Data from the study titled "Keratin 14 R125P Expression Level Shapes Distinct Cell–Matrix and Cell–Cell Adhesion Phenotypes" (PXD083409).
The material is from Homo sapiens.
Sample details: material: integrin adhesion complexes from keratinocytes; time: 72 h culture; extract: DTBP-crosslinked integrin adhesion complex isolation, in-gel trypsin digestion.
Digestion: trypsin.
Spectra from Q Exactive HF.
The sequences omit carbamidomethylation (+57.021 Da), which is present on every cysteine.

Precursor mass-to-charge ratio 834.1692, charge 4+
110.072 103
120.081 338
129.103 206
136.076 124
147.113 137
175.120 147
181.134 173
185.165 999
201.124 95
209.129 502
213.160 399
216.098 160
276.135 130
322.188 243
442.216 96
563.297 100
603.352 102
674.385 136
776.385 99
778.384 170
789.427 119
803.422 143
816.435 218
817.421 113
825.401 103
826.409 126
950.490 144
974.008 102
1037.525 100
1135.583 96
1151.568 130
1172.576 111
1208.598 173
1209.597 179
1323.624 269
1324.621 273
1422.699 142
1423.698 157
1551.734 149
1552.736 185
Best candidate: LVSQTGPVHAPIFTM(+15.99)SVEVDGNSFEASGPSKK as its M+1 isotope - 0.90
Elemental formula: C146H230N38O49S; Calculated mass: 3331.6395 Da; Cleavages seen: 12 of 31; Source protein: Interleukin enhancer-binding factor 3 (ILF3, Q12906); Taxon: Homo sapiens; Precursor neutral mass: 3332.648 Da (M+1 peak)
Assigned peaks: 147.113 -> y1, 603.352 -> y6, 674.385 -> y7, 803.422 -> y8, 950.490 -> y9, 1037.525 -> y10, 1151.568 -> y11, 1208.598 -> y12, 1323.624 -> y13, 1422.699 -> y14, 1551.734 -> y15, 213.160 -> b2, 129.103 -> y1-H2O, 185.165 -> a2, 216.098 -> int. SQ, 110.072 -> immonium H, 120.081 -> immonium F, 1209.597 -> y12 isotope, 1324.621 -> y13 isotope, 1423.698 -> y14 isotope, 1552.736 -> y15 isotope